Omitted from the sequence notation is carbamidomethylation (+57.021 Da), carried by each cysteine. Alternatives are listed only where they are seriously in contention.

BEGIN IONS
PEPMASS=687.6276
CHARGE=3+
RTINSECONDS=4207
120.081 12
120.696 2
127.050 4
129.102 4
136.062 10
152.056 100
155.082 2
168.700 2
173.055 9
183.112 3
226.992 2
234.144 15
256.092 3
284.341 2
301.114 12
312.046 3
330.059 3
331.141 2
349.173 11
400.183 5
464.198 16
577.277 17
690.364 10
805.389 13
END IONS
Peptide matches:
  GDQVLNFS[+79.9663]DAEDLIDDSK [99%]
Chemical formula: C83H130N21O38P
Precursor error: -0.7 ppm
Explained intensity: 48%
Backbone bonds with an ion: 9 of 17
Interpreted peaks: 577.277 is y5, 464.198 is y4, 234.144 is y2, 805.389 is y7, 120.081 is imm(F), 301.114 is b3, 349.173 is y3, 690.364 is y6, 173.055 is b2, 400.183 is b4, 129.102 is y1-18

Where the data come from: The sample comes from Homo sapiens. Sample details: material: cancer cell line. Cleavage enzyme: trypsin. The instrument was Q Exactive Plus.